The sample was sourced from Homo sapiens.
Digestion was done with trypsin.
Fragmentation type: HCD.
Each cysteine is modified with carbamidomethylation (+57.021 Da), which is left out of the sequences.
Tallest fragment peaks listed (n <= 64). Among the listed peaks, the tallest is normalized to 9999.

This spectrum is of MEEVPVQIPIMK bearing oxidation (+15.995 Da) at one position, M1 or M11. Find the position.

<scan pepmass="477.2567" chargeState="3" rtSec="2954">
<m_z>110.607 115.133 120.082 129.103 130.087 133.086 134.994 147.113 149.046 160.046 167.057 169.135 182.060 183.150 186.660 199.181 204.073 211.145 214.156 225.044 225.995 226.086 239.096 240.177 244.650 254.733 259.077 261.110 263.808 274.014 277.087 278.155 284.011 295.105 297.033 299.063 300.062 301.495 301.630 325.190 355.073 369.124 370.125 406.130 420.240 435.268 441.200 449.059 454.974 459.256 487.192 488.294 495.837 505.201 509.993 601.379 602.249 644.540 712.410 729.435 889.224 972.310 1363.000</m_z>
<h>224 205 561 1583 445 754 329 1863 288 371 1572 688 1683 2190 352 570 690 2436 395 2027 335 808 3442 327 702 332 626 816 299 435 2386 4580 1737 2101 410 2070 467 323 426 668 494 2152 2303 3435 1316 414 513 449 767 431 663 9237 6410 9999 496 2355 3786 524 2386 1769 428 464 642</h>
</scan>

The modification is assigned to M1: M[Oxidation]EEVPVQIPIMK. A fit to y2 at 278.155, y4 at 488.294 and b4 at 505.201 is obtained with M1 and not with M11.

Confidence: very strong
Peak annotations: y1 at 147.113, y2 at 278.155, y4 at 488.294, y4^2 at 244.650, y5 at 601.379, y6 at 729.435, b2 at 277.087, b3 at 406.130, b4 at 505.201, b5 at 602.249, y1-H2O at 129.103, y1-NH3 at 130.087, y6-NH3 at 712.410, b2-H2O at 259.077, b4-CH4SO at 441.200, b4-H2O at 487.192, IP-CO internal at 183.150, IP internal at 211.145, PVQ internal at 325.190